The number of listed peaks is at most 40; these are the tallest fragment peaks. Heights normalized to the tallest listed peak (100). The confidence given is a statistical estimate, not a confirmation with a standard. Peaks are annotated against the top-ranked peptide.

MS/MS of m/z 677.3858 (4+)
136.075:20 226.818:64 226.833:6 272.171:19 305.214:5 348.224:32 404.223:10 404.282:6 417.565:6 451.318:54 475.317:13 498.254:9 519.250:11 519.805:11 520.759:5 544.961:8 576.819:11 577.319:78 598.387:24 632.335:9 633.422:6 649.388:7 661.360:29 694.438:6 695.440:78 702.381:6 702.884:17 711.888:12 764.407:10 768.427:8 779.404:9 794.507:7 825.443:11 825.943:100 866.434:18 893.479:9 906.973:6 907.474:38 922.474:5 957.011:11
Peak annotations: {"y1": 451.318, "y2": 598.387, "y3": 695.440, "y3++": 348.224, "y4": 794.507, "b4++": 519.805, "b5++": 577.319, "b7++": 661.360, "b8++": 711.888, "b9++": 768.427, "b10++": 825.943, "b11++": 907.474, "b12++": 957.011, "b8-H2O++": 702.884, "int(PATLD)": 498.254, "immonium Y": 136.075, "cleaved tag": 305.214}
Candidate: (tmtpro)-DQ(deam)GK(tmtpro)DPATLDYVVPFK(tmtpro)
Match confidence: highly likely
Lower-ranked matches: none
Formula: C106[13C]21H199N21[15N]6O36
Monoisotopic mass: 2705.5098 Da
Intensity explained: 67%
Bond coverage: 11 of 15
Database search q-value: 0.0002
Observed mass: 2705.514 Da

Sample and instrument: For digestion, trypsin was used. MS/MS acquired on Orbitrap Fusion Lumos.